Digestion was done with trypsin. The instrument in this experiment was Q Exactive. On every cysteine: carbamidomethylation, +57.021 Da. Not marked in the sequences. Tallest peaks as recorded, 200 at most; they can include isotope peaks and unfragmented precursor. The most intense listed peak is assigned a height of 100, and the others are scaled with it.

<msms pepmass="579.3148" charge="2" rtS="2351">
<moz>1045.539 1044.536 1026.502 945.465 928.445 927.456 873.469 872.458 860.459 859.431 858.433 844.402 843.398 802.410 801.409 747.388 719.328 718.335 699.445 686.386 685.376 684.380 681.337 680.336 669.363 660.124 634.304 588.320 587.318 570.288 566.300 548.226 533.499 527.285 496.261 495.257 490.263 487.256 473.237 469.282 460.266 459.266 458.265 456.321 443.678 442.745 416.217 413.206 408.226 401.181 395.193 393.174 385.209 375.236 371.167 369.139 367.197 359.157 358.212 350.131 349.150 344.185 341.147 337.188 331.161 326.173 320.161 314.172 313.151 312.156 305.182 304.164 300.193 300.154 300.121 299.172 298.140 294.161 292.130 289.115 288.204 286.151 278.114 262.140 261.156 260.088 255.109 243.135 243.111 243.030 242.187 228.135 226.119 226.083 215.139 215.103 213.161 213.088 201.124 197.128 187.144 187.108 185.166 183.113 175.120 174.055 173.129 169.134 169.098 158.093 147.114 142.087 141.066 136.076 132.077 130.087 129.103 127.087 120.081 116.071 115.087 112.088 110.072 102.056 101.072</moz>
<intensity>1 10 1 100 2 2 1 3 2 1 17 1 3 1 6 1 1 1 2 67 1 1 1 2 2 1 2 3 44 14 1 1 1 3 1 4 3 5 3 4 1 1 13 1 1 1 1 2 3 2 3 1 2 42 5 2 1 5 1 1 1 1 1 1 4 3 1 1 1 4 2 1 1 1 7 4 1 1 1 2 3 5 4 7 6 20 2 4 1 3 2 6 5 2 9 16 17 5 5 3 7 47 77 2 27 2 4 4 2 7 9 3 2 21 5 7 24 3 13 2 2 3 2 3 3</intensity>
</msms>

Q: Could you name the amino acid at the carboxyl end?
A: The residue is arginine (R).

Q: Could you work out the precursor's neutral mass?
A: 1156.615 Da [(m/z − 1.00728) × 2].

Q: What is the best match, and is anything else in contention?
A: IVSGDVPDSLR (prob. 99%)

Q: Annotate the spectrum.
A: y1 175.12, y2 288.20, y3 375.24, y4 490.26, y5 587.32, y5^2 294.16, y6 686.39, y7 801.41, y8 858.43, y9 945.47, y9^2 473.24, y10 1044.54, b2 213.16, b3 300.19, y1-NH3 158.09, y3-NH3 358.21, y5-NH3 570.29, y6-NH3 669.36, y9-H2O 927.46, y9-NH3 928.45, a2 185.17, internal VS-H2O 169.10, internal VP-CO 169.13, internal SL-CO 173.13, internal SL-H2O 183.11, internal VS 187.11, internal VP 197.13, internal SL 201.12, internal PD 213.09, internal SGD 260.09, internal PDS 300.12, internal DVP 312.16, internal VSGD 359.16, internal PDSL 413.21, imm. R-NH3 112.09, y5 isotope 588.32, y7 isotope 802.41, y8 isotope 859.43, y10 isotope 1045.54
Apparently also in the isolation window: DVVYNASFNK (2+), giving y1 147.11, b2 215.10, y2 261.16, b3 314.17, y3 408.23, y4 495.26, y5 566.30, y6 680.34, y7 843.40